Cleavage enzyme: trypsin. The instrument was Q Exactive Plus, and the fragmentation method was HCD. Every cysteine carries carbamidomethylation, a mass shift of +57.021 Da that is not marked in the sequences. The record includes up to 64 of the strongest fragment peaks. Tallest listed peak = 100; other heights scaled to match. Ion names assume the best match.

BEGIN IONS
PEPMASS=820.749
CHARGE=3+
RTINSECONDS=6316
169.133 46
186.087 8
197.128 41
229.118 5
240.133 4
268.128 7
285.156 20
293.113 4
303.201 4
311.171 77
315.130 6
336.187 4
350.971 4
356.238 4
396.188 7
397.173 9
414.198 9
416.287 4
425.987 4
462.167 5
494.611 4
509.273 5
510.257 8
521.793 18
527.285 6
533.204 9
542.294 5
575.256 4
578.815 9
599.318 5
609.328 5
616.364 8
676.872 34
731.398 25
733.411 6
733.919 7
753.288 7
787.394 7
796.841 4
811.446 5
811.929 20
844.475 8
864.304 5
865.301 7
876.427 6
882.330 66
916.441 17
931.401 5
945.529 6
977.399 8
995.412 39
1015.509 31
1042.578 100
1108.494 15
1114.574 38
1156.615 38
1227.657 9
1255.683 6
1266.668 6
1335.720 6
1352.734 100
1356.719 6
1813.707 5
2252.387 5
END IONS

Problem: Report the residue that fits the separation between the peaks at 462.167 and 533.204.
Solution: The gap is 71.037, which matches alanine (A), residue mass 71.037.

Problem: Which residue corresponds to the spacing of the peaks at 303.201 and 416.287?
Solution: The residue matching the gap of 113.086 is leucine or isoleucine (L/I), residue mass 113.084.

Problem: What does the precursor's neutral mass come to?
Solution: The expression (m/z − 1.00728) × 3 evaluates to 2459.225 Da.

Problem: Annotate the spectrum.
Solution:
y10 1042.578
y13 1352.734
int PVN 311.171
b8 882.330
int PV-CO 169.133
int PV 197.128
b9 995.412
y11 1156.615
y13 2+ 676.872
y7 731.398
y10 2+ 521.793
b10 1108.494
y11 2+ 578.815
b5 533.204
y8 844.475
b9-H2O 977.399
y6 616.364
y14 2+ 13C 733.919
b7 753.288
b8-NH3 865.301
int QDA 315.130
y14 2+ 733.411
y9 945.529
y12 1255.683
y13-NH3 1335.720
b4 462.167
int PVNPT 509.273
b8-H2O 864.304
int ID 229.118
y4 416.287
int YE 293.113
y3 303.201

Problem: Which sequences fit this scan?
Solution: AM(+15.99)QDAGYEIIPVNPTIDEALGVK
Probability correct: 99%

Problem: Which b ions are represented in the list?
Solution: b4, b5, b7, b8, b9 and b10.

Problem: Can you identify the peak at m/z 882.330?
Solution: m/z 882.330 is assigned as b8, that is, the first 8 residues (AMQDAGYE), charge 1+.

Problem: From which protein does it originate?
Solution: Uncharacterized protein YneT (yneT, Q45065, Bacillus subtilis), residues 38 to 60.

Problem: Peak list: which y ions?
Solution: y3, y4, y6, y7, y8, y9, y10, y11, y12, y13 and y14.